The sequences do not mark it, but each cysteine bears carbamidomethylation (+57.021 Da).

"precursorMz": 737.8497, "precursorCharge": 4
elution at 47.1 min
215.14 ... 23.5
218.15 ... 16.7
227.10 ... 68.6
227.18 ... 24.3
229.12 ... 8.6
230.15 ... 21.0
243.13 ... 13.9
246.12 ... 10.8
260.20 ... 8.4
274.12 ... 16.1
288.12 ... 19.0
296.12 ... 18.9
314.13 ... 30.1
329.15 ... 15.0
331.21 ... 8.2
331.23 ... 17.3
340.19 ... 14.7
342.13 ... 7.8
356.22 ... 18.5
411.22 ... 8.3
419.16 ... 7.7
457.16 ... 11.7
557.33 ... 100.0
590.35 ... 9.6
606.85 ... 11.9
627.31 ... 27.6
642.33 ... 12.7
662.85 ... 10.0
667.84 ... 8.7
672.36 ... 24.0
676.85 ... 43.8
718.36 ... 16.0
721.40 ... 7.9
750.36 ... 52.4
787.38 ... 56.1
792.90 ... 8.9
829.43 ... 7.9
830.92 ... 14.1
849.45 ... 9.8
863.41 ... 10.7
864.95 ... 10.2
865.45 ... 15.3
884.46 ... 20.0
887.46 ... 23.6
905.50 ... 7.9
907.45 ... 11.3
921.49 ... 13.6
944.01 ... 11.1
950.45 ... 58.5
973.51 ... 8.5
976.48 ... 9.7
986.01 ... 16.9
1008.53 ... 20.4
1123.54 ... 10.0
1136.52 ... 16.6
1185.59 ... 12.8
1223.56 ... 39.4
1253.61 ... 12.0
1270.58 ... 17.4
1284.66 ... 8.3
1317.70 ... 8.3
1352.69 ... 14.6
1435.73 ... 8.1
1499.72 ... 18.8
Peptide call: TKFDLDRFTEVM(ox)PESWYDDPEIAK - very strong
Precursor error: +3.8 ppm | Intensity explained: 64% | Backbone bonds with an ion: 12 of 23 | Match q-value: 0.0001
Assignments: 218.15 y2, 331.23 y3, 557.33 y5, 672.36 y6, 787.38 y7, 950.45 y8, 1136.52 y9, 1223.56 y10, 230.15 b2, 1253.61 b10, 627.31 b10^2, 1352.69 b11, 676.85 b11^2, 1499.72 b12, 750.36 b12^2, 863.41 b14^2, 667.84 b11-H2O^2, 1435.73 b12-CH4SO, 215.14 internal-EI-CO, 227.10 internal-PE, 229.12 internal-DL, 243.13 internal-EI, 246.12 internal-SW-CO, 274.12 internal-SW, 296.12 internal-PES-H2O, 314.13 internal-PES, 340.19 internal-PEI, 342.13 internal-DPE, 411.22 internal-PEIA, 457.16 internal-DDPE

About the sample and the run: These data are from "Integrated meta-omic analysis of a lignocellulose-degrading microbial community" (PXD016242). A cellulose-degrading, methane-producing microbial consortium (SEM1b) enriched from a biogas reactor was grown on spruce cellulose and sampled over its life cycle at eight time points in triplicate flasks. Metaproteomics, with metatranscriptomics and metabolomics, was used to estimate absolute protein and RNA levels and protein-to-RNA ratios per population over time. Conditions of this sample: organism: SEM1b microbial consortium (Ruminiclostridium thermocellum, Coprothermobacter proteolyticus, Methanothermobacter thermautotrophicus and others); material: cells from culture; medium: spruce cellulose medium; time: 23 h. Protein cleavage by trypsin. Note that the data were acquired on Q Exactive with HCD fragmentation.